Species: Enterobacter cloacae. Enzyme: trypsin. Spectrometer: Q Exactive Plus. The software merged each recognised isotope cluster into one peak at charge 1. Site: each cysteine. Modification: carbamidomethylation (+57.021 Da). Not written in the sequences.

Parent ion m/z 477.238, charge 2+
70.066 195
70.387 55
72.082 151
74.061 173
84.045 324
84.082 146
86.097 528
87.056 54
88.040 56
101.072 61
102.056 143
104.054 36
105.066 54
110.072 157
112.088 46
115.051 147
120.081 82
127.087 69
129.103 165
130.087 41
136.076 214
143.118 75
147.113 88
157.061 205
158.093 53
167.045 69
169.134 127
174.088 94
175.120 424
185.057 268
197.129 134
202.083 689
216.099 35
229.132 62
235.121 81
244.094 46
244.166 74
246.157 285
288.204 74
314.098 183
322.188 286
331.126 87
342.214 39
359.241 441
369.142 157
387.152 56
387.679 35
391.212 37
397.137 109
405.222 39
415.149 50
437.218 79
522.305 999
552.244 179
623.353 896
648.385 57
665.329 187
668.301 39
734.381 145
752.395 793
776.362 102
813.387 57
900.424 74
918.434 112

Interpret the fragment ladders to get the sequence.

Precursor at m/z 477.238 and 2+, hence neutral mass 952.461 Da.

Here is the y series, read from the C-terminus and starting from water plus a proton (19.018):
y1 175.120: +156.102 = R
y2 246.157: +71.037 = A
y3 359.241: +113.084 = L/I
y4 522.305: +163.064 = Y
y5 623.353: +101.048 = T
y6 752.395: +129.042 = E
How far from the last y ion to MH+? 201.07 = a mass that would fit N + S

b-ion ladder, read starting at the N-terminus, from a single proton (1.007):
b2 202.083: +201.076 = a mass that would fit N + S
b3 331.126: +129.043 = E

That gives [gap 201.076]ETYLAR; these steps do not settle the rest. Mass does not tell L from I, so L stands for either.

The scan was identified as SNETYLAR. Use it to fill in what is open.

201.076 Da is SN, whose residues add up to 201.075.
Whole peptide: calculated 952.461 Da, measured 952.461.

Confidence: 0.99
Assigned peaks:
74.061 → Imm-T
84.045 → Imm-E-H2O
86.097 → Imm-L/I
87.056 → Imm-N
102.056 → Imm-E
112.088 → Imm-R-NH3
136.076 → Imm-Y
158.093 → y1-NH3
174.088 → a2
175.120 → y1
185.057 → b2-NH3
202.083 → b2
216.099 → int NE-CO
229.132 → y2-NH3
244.094 → int NE
246.157 → y2
314.098 → b3-NH3
331.126 → b3
342.214 → y3-NH3
359.241 → y3
415.149 → b4-NH3
522.305 → y4
623.353 → y5
734.381 → y6-H2O
752.395 → y6